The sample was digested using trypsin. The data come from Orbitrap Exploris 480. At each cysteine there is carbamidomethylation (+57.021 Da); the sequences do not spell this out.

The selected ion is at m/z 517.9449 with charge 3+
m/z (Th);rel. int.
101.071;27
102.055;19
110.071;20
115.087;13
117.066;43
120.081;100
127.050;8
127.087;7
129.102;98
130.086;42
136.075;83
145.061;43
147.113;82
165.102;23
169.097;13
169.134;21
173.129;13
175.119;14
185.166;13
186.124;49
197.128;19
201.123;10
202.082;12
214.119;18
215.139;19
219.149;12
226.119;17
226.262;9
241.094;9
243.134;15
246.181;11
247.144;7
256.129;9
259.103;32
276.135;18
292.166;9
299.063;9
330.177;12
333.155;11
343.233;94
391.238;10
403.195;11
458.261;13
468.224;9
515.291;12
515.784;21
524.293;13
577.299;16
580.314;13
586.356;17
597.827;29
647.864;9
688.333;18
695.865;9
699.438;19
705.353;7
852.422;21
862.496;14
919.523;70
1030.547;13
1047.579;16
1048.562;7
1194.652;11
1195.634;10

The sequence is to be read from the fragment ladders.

With m/z 517.9449 and charge 3+, the precursor has a neutral mass of 1550.813 Da.

y ladder (C-terminus first), start = water + proton (19.018):
y1 147.113: +128.095 = K
y2 246.181: +99.068 = V
y3 343.233: +97.052 = P
y4 458.261: +115.028 = D
y5 586.356: +128.095 = K
y6 699.438: +113.082 = L/I
y7 862.496: +163.058 = Y
y8 919.523: +57.027 = G
y9 1047.579: +128.056 = Q
y10 1194.652: +147.073 = F
End of the y ladder to MH+: 357.17 = an open gap

Series: b; read from: N-terminus; start: a proton (1.007):
b2 145.061: +144.054 = a gap that fits G + S (order open)
b3 259.103: +114.042 = N

The complement of y 1194.652 lies 99.07 from b 259.103: V

Partial sequence: [144.054]NVFQGYLKDPVK. L stands for leucine or isoleucine, which have the same mass.

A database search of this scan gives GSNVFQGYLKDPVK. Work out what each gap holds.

144.054 = GS (calculated 144.053)
Peptide mass: 1550.809 Da (calculated).

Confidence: 99%
Labelled peaks:
m/z 147.113: y1
m/z 246.181: y2
m/z 343.233: y3
m/z 458.261: y4
m/z 586.356: y5
m/z 699.438: y6
m/z 862.496: y7
m/z 919.523: y8
m/z 1047.579: y9
m/z 524.293: y9^2
m/z 1194.652: y10
m/z 597.827: y10^2
m/z 145.061: b2
m/z 259.103: b3
m/z 129.102: y1-H2O
m/z 130.086: y1-NH3
m/z 1030.547: y9-NH3
m/z 515.291: y9-H2O^2
m/z 515.784: y9-NH3^2
m/z 695.865: y12-NH3^2
m/z 127.050: b2-H2O
m/z 241.094: b3-H2O
m/z 117.066: a2
m/z 169.134: internal PV-CO
m/z 186.124: internal NV-CO
m/z 197.128: internal PV
m/z 202.082: internal SN
m/z 214.119: internal NV
m/z 219.149: internal VF-CO
m/z 247.144: internal VF
m/z 276.135: internal FQ
m/z 333.155: internal FQG
m/z 101.071: immonium Q
m/z 120.081: immonium F
m/z 136.075: immonium Y